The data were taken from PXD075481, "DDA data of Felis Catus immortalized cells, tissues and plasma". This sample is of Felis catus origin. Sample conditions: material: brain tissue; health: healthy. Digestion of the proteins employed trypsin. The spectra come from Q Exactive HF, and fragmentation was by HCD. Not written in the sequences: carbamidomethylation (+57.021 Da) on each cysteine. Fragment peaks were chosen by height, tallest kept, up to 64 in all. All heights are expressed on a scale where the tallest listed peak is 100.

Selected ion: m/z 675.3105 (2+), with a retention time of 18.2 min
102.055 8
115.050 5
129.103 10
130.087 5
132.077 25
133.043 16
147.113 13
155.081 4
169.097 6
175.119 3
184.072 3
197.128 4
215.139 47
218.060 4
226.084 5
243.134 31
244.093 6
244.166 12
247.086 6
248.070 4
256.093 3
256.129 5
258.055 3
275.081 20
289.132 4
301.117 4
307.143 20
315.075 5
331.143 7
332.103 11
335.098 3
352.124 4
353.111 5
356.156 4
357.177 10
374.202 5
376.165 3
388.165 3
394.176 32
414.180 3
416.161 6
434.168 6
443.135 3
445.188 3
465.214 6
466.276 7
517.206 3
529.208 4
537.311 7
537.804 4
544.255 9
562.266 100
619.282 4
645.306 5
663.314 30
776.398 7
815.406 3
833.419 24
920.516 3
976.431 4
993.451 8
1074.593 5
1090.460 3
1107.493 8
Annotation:
y1: 147.113
y2: 307.143
y3: 394.176
y4: 465.214
y5: 562.266
y6: 663.314
y7: 776.398
y8: 833.419
y9: 993.451
y10: 1107.493
b2: 243.134
b3: 357.177
b4: 517.206
y1-H2O: 129.103
y1-NH3: 130.087
y2-H2O: 289.132
y3-H2O: 376.165
y5-H2O: 544.255
y6-H2O: 645.306
y8-H2O: 815.406
y9-NH3: 976.431
y10-NH3: 1090.460
a2: 215.139
internal PA: 169.097
internal CG: 218.060
internal EN-H2O: 226.084
internal EN: 244.093
internal NC-CO: 247.086
internal SC: 248.070
internal PAS: 256.129
internal NC: 275.081
internal CGL: 331.143
internal NCG: 332.103
internal PASC: 416.161
internal NCGL: 445.188
E immonium: 102.055
C(cam) immonium: 133.043
Peptide call: LENCGLTPASCK (prob. 99%)
Monoisotopic mass: 1348.6115 Da | Precursor error: -3.8 ppm | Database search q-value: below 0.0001